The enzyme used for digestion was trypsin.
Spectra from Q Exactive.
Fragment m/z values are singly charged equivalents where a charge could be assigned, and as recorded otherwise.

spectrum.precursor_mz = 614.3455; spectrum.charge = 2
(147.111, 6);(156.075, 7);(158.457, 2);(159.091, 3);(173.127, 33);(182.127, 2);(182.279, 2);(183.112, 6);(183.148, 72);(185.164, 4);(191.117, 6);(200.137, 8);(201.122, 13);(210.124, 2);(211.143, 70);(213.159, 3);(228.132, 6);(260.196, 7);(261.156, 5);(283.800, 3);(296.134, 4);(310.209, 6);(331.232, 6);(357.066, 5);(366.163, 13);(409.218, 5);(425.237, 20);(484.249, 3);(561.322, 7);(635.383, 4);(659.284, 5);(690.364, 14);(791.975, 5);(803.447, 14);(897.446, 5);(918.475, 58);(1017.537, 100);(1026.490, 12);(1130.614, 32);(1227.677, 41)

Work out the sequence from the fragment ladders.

The precursor's neutral mass is 1226.676 Da, given m/z 614.3455 and charge 2+.

y ladder from the C-terminus, baseline water + proton = 19.018:
y1 147.111: +128.093 = K
y2 260.196: +113.085 = L/I
y3 331.232: +71.036 = A
y5 561.322: +230.090 = a mass that would fit E + T, or M + V
y6 690.364: +129.042 = E
y7 803.447: +113.083 = L/I
y8 918.475: +115.028 = D
y9 1017.537: +99.062 = V
y10 1130.614: +113.077 = L/I
Last y -> MH+ (whole peptide): 97.07 = P

b series read N-terminus first; origin at a proton (1.007):
b2 211.143: +210.136 = a mass that would fit L/I + P
b3 310.209: +99.066 = V
b4 425.237: +115.028 = D
b ion 897.446: +472.209 = residues left unassigned
From the final b ion to the full peptide (MH+, water subtracted): 312.23 = residues left unassigned

These singly charged ions give only part of the sequence: PLVDLE[230.090 Da]ALK. Mass does not tell L from I, so L stands for either.

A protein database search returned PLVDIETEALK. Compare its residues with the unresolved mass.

TE accounts for the 230.090 gap (calc. 230.090).
Whole peptide: calculated 1226.676 Da, measured 1226.676.

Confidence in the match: 0.99
Peak annotations: 147.111 (y1); 183.148 (a2); 185.164 (int LV-CO); 211.143 (b2); 213.159 (int LV); 260.196 (y2); 310.209 (b3); 331.232 (y3); 425.237 (b4); 561.322 (y5); 690.364 (y6); 803.447 (y7); 897.446 (b8); 918.475 (y8); 1017.537 (y9); 1130.614 (y10); 1227.677 (parent)